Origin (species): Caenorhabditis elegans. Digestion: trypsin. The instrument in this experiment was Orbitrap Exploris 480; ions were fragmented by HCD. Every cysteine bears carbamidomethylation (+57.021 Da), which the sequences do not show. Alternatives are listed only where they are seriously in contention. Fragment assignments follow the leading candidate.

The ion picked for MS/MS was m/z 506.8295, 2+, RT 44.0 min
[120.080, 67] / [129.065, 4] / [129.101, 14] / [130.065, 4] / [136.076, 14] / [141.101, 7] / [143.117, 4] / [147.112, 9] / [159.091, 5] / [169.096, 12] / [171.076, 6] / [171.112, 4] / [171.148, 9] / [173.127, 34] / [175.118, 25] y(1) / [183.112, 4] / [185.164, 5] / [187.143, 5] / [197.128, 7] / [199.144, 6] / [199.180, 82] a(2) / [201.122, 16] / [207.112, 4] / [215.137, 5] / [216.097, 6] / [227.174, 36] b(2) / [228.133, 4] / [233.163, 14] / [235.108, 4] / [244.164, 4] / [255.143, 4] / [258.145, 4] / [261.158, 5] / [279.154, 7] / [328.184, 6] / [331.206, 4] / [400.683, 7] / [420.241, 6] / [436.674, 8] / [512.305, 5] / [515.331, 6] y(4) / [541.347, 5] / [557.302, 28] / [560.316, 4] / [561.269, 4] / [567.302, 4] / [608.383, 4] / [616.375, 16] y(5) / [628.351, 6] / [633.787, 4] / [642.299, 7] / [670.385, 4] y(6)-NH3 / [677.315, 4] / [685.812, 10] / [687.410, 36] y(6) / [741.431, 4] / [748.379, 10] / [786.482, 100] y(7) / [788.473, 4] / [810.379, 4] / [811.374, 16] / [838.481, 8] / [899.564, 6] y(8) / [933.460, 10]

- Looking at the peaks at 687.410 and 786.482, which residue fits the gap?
  A difference of 99.072 is observed; it matches valine (V), residue mass 99.068.

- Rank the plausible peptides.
  LIVATNILR - 99%

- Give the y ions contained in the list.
  y1, y4, y5, y6, y7 and y8.

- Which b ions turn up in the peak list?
  b2.

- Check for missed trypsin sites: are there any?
  None.

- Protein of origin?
  UBA domain-containing protein (CELE_T24B8.7, G5EG81), residues 248 to 256.